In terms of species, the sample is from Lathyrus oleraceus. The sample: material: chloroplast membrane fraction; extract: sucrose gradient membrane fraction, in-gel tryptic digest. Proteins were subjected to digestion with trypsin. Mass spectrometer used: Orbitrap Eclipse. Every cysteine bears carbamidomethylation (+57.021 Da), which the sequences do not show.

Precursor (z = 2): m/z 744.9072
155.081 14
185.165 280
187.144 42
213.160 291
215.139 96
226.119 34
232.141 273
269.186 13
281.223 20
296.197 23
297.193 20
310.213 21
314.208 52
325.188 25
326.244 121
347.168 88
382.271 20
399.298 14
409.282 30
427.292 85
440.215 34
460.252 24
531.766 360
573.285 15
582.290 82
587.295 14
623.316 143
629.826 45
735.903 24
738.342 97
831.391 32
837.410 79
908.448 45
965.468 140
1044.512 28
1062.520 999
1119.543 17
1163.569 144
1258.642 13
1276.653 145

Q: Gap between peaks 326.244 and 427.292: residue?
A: The residue matching the gap of 101.048 is threonine (T), residue mass 101.048.

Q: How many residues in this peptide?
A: Peptide length = 14 residues.

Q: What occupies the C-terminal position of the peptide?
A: Arginine (R)

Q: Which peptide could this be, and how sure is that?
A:
- IVLTPGAVDYLN[Deamidated]GR, 99%

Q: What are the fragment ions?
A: 155.081 int PG | 185.165 a2 | 187.144 int LT-CO | 213.160 b2 | 215.139 int LT | 226.119 int PGA | 232.141 y2 | 296.197 int VLT-H2O | 314.208 int VLT | 325.188 int PGAV | 326.244 b3 | 347.168 y3 | 399.298 a4 | 409.282 b4-H2O | 427.292 b4 | 440.215 int PGAVD | 460.252 y4 | 531.766 y10++ | 573.285 y11-H2O++ | 582.290 y11++ | 623.316 y5 | 629.826 y12-H2O++ | 735.903 p-H2O++ | 738.342 y6 | 837.410 y7 | 908.448 y8 | 965.468 y9 | 1044.512 y10-H2O | 1062.520 y10 | 1163.569 y11 | 1258.642 y12-H2O | 1276.653 y12

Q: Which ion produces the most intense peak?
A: m/z: 1062.520 | Ion: y10 | Description: the last 10 residues (PGAVDYLNGR), charge 1+

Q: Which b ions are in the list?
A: b2, b3 and b4.